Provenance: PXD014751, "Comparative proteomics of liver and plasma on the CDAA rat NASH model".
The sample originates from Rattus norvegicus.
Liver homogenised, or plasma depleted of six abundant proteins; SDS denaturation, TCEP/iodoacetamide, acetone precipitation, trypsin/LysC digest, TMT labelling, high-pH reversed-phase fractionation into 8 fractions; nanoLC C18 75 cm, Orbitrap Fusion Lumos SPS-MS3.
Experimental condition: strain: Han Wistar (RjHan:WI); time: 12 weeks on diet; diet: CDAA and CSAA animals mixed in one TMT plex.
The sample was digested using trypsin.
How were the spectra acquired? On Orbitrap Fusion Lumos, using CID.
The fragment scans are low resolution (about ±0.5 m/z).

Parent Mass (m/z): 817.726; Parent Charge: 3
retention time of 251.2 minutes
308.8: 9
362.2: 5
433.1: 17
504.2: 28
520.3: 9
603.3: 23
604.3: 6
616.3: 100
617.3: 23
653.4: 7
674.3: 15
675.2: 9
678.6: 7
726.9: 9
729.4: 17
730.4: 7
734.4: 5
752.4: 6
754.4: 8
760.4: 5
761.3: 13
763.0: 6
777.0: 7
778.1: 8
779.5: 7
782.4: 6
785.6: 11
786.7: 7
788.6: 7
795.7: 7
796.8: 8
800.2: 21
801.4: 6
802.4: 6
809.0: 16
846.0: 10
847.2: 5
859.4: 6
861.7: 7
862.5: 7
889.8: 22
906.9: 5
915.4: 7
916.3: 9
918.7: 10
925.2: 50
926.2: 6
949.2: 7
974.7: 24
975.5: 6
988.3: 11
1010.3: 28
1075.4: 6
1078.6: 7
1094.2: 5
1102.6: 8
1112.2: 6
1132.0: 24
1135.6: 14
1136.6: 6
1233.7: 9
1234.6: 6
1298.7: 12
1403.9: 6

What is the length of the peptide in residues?
24 amino acid residues.

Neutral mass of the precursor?
Take the m/z, subtract 1.00728, multiply what remains by 3, and you get 2450.156 Da.

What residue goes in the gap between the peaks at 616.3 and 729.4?
The match is leucine or isoleucine (L/I): gap 113.1, residue mass 113.1.

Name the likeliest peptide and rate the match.
(+42.01)-M(+15.99)DGAAVASDLLTLGYDALPEGASR [firm, 99%]

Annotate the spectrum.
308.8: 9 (y6 2+)
362.2: 5 (b3)
433.1: 17 (b4)
504.2: 28 (b5)
520.3: 9 (?)
603.3: 23 (b6)
604.3: 6 (b6 isotope)
616.3: 100 (y6)
617.3: 23 (y6 isotope)
653.4: 7 (?)
674.3: 15 (b7)
675.2: 9 (b7 isotope)
678.6: 7 (?)
726.9: 9 (?)
729.4: 17 (y7)
730.4: 7 (y7 isotope)
734.4: 5 (?)
752.4: 6 (?)
754.4: 8 (?)
760.4: 5 (?)
761.3: 13 (b8)
763.0: 6 (?)
777.0: 7 (?)
778.1: 8 (?)
779.5: 7 (y15-H2O 2+)
782.4: 6 (y8-H2O)
785.6: 11 (?)
786.7: 7 (?)
788.6: 7 (y15 2+)
795.7: 7 (?)
796.8: 8 (?)
800.2: 21 (?)
801.4: 6 (?)
802.4: 6 (?)
809.0: 16 (?)
846.0: 10 (y16 2+)
847.2: 5 (?)
859.4: 6 (?)
861.7: 7 (?)
862.5: 7 (?)
889.8: 22 (y17 2+)
906.9: 5 (?)
915.4: 7 (y9)
916.3: 9 (?)
918.7: 10 (b18 2+)
925.2: 50 (y18 2+)
926.2: 6 (?)
949.2: 7 (?)
974.7: 24 (y19 2+)
975.5: 6 (?)
988.3: 11 (?)
1010.3: 28 (y20 2+)
1075.4: 6 (?)
1078.6: 7 (y10)
1094.2: 5 (?)
1102.6: 8 (b11)
1112.2: 6 (?)
1132.0: 24 (y23 2+)
1135.6: 14 (y11)
1136.6: 6 (y11 isotope)
1233.7: 9 (?)
1234.6: 6 (?)
1298.7: 12 (b13-H2O)
1403.9: 6 (?)

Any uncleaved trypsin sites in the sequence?
Count: 0.

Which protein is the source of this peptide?
Family with sequence similarity 98, member C (Fam98c, F1LQ27), residues 1 to 24.

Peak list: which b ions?
b3, b4, b5, b6, b7, b8, b11 and b18.

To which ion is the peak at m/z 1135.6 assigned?
The peak at m/z 1135.6 is the ion y11, which here means the last 11 residues (GYDALPEGASR), charge 1+.